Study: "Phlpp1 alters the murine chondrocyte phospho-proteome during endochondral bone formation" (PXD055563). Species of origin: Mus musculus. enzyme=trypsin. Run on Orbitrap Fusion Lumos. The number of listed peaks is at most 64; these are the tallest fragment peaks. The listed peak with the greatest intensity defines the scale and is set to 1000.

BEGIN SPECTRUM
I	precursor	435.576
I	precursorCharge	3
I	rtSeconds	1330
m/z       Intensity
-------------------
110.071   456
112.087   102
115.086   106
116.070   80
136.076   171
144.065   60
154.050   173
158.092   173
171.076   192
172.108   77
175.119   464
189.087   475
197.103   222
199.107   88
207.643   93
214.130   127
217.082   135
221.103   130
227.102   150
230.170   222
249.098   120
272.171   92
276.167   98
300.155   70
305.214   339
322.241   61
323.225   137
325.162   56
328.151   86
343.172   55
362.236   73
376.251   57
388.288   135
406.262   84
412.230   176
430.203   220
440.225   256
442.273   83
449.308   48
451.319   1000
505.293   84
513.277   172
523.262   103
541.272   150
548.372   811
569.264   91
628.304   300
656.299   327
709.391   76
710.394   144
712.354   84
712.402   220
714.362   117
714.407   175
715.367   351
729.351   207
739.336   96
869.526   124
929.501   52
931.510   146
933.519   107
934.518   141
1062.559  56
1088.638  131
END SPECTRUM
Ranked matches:
1) SEGRPETPK(tmtpro) (0.99)
PTMs: a TMTpro tag on K9; Formula: C49[13C]7H94N14[15N]2O19; Theoretical neutral mass: 1303.7057 Da; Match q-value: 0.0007; Protein's organism: Mus musculus; Observed mass: 1303.706 Da; Order taken from the database: S1-E2, G3-R4, P5-E6
Peak annotations:
112.087: imm(R-NH3)
189.087: a_2
217.082: b_2
305.214: cleaved tag
325.162: int. EGR-H2O
328.151: int. PET
343.172: int. EGR
430.203: b_4
440.225: int. EGRP
451.319: y_1
548.372: y_2
628.304: a_6
656.299: b_6
739.336: b_7-H2O
1088.638: y_7